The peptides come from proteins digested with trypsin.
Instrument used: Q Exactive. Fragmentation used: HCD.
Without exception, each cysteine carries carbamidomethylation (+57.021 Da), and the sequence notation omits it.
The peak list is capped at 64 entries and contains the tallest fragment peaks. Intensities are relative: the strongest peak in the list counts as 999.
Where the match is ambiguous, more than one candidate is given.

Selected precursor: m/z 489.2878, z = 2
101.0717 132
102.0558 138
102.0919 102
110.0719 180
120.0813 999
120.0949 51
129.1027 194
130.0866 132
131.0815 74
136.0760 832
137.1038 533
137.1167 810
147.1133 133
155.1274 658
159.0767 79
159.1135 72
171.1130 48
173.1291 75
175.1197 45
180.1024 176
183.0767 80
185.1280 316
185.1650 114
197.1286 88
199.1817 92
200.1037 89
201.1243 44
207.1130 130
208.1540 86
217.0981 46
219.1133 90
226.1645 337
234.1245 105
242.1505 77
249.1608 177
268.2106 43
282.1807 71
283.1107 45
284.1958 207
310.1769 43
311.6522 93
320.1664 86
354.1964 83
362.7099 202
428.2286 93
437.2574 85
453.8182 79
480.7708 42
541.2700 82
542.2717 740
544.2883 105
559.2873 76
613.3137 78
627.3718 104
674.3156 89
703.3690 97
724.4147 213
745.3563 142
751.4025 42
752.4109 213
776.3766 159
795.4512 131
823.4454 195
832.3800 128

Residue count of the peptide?
8 residues in total.

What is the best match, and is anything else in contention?
NFR[Label:13C(6)15N(4)]NPLAK[Label:13C(6)15N(2)]
How sure: 0.99
Runners-up: -

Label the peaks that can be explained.
155.1274 y1+
226.1645 y2+
428.2286 b3+
542.2717 b4+
320.1664 b5++
752.4109 b6+
823.4454 b7+
137.1167 y1-H2O+
208.1540 y2-H2O+
311.6522 b5-NH3++
234.1245 a2+
724.4147 a6+
795.4512 a7+
480.7708 p-NH3++
282.1807 internal-PLA
120.0813 imm(F)

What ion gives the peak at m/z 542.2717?
At m/z 542.2717: b4+, corresponding to the first 4 residues (NFRN), charge 1+.

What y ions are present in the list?
y1 and y2.

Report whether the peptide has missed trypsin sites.
Count: 0.